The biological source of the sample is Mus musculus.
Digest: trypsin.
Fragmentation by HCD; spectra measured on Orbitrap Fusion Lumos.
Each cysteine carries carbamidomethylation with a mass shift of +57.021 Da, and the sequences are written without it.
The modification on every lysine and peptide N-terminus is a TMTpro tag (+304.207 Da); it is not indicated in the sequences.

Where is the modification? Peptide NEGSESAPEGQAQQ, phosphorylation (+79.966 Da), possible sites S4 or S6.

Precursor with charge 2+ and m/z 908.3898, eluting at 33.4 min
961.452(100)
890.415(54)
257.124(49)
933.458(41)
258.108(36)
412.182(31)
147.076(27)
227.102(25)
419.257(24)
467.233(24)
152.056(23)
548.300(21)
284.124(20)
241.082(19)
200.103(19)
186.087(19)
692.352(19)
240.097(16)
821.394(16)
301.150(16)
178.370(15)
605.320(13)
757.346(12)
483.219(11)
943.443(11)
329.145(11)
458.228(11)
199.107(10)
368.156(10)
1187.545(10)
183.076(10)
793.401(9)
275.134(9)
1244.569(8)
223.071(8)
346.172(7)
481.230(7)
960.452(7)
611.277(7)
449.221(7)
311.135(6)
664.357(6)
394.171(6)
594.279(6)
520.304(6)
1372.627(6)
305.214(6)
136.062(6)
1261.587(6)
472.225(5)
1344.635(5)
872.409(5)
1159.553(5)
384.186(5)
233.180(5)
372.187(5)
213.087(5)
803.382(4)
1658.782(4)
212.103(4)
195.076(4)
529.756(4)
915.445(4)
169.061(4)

Take b4 at 692.352 and b5 at 821.394: this evidence fits S6 and not S4. The peptide is NEGSES(+79.97)APEGQAQQ, with the modification on S6.

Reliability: secure, 99%
Interpreted peaks:
147.076  y1
275.134  y2
346.172  y3
757.346  y7
419.257  b1
548.300  b2
605.320  b3
692.352  b4
821.394  b5
257.124  y2-18
258.108  y2-17
329.145  y3-17
803.382  b5-18
890.415  b6-98
961.452  b7-98
1187.545  b9-98
1244.569  b10-98
1372.627  b11-98
520.304  a2
664.357  a4
793.401  a5
186.087  int(GQ)
199.107  int(PE-28)
200.103  int(QA)
227.102  int(PE)
284.124  int(PEG)
412.182  int(PEGQ)
483.219  int(PEGQA)
611.277  int(PEGQAQ)
305.214  whole tag